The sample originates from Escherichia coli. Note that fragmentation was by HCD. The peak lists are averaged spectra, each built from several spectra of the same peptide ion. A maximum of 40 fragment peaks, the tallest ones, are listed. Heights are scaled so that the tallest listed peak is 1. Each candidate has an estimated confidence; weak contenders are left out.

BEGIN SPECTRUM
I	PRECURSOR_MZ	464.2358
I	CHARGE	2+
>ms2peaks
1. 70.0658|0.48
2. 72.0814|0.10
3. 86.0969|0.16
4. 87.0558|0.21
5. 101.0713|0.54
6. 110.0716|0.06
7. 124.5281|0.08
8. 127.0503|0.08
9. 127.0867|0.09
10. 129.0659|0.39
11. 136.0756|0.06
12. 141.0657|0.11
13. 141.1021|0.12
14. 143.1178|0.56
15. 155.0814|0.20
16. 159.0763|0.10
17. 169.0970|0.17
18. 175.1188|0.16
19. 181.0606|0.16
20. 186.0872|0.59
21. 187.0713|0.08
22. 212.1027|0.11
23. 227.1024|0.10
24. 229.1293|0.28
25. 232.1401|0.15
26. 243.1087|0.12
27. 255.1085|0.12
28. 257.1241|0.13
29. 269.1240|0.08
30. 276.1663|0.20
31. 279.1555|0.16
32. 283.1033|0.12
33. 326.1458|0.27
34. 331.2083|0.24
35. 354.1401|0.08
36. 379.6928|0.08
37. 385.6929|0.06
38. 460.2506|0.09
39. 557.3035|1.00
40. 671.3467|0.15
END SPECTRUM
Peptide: GAGANPEVGR (99%)
Modifications: none; Formula: C37H62N14O14; Theoretical neutral mass: 926.4570 Da; Backbone bonds with an ion: 8 of 9; Protein: Cell division protein FtsZ (ftsZ, P0A9A6); Protein positions: 69-78; Species: Escherichia coli; Order not fixed by the main ion series: G1-A2
Fragment matches: 557.3035: y5; 186.0872: b3; 101.0713: a2; 70.0658: imm(P); 129.0659: b2; 229.1293: a4; 331.2083: y3; 87.0558: imm(N); 279.1555: y5²⁺; 175.1188: y1; 232.1401: y2; 671.3467: y6; 257.1241: b4; 243.1087: int GAN; 212.1027: int NP; 72.0814: imm(V); 227.1024: int PE; 460.2506: y4; 354.1401: b5-NH3